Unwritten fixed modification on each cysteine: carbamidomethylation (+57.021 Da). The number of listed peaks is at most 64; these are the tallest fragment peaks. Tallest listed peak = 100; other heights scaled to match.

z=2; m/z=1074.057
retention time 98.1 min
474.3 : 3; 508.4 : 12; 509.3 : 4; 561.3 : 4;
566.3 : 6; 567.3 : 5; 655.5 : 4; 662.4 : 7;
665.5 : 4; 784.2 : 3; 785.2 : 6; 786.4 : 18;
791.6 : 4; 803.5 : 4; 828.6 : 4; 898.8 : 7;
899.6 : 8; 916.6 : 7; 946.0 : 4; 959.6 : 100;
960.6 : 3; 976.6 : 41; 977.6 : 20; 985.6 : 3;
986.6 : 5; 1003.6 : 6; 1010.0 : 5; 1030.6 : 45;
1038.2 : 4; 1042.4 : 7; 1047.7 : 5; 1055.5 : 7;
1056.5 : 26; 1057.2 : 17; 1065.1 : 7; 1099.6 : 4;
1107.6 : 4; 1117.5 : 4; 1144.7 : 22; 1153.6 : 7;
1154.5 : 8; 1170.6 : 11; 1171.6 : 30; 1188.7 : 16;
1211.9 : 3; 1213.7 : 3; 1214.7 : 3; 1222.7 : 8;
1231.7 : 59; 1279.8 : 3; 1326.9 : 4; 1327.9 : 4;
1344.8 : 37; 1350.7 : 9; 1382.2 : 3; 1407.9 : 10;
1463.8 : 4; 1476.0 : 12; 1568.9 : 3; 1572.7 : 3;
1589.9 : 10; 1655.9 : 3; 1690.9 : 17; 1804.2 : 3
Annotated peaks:
y4: 474.3
y6: 662.4
y7: 791.6
y9: 959.6
y10: 1030.6
y11: 1144.7
y12: 1231.7
y13: 1344.8
y14: 1476.0
y15: 1589.9
y16: 1690.9
y17: 1804.2
y19^2: 1010.0
b7: 803.5
b8: 916.6
b9: 1003.6
b10: 1117.5
b11: 1188.7
y12-H2O: 1213.7
y13-H2O: 1326.9
b6-NH3: 655.5
b7-NH3: 786.4
b8-NH3: 899.6
b9-H2O: 985.6
b9-NH3: 986.6
b10-H2O: 1099.6
b11-H2O: 1170.6
b11-NH3: 1171.6
b15-H2O: 1568.9
b16-H2O: 1655.9
p-H2O^2: 1065.1
y9 isotope: 960.6
Sequence: QSQITNMLSNAPAETSTLIK
Certainty: firm, 99%
Calculated mass: 2146.0940 Da
Share of listed intensity explained: 65%
Protein's organism: Staphylococcus aureus
Observed mass: 2146.099 Da
Order not shown by the fragments: S2-Q3, P12-A13, T15-S16, T17-K20

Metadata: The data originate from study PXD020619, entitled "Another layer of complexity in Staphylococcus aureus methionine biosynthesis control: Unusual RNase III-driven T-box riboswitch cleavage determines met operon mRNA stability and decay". The sample comes from Staphylococcus aureus subsp. aureus str. Newman. Conditions of this sample: strain: Newman; material: cells; medium: chemically defined medium without methionine; treatment: methionine addition after methionine deprivation; dose: 10 mM methionine; time: 240 min after methionine addition; method: Orbitrap Elite, label-free. The proteins were cleaved with trypsin. The experiment used CID for fragmentation. Fragment tolerance: 0.5 m/z.